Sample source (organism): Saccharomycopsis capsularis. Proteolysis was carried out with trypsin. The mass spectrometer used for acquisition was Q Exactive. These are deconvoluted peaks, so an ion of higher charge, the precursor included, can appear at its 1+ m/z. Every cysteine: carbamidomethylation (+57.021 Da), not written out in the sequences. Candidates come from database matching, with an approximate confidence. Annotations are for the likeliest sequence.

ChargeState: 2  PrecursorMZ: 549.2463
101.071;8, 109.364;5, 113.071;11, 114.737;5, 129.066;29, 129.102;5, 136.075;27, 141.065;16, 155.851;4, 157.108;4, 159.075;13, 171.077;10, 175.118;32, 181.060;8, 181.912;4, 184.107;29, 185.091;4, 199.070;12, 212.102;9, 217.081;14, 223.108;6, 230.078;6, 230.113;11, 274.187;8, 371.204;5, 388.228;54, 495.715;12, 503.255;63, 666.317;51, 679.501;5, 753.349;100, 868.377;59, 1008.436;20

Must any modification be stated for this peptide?
No, none to report.

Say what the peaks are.
175.118 -> y1 +R | 274.187 -> y2 +V | 388.228 -> y3 +N | 503.255 -> y4 +D | 666.317 -> y5 +Y | 753.349 -> y6 +S | 868.377 -> y7 +D | 129.066 -> b2 +AG | 230.113 -> b3 +T | 157.108 -> y1-H2O | 371.204 -> y3-NH3 | 1008.436 -> y9-H2O | 212.102 -> b3-H2O | 101.071 -> a2 | 141.065 -> internal-GT-H2O | 159.075 -> internal-GT | 199.070 -> internal-TD-H2O | 217.081 -> internal-TD | 230.078 -> internal-DN | 136.075 -> Y immonium

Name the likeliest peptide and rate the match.
1. AGTDSYDNVR [high]

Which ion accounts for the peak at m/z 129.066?
m/z: 129.066 | Ion: b2 | Description: the first 2 residues (AG), charge 1+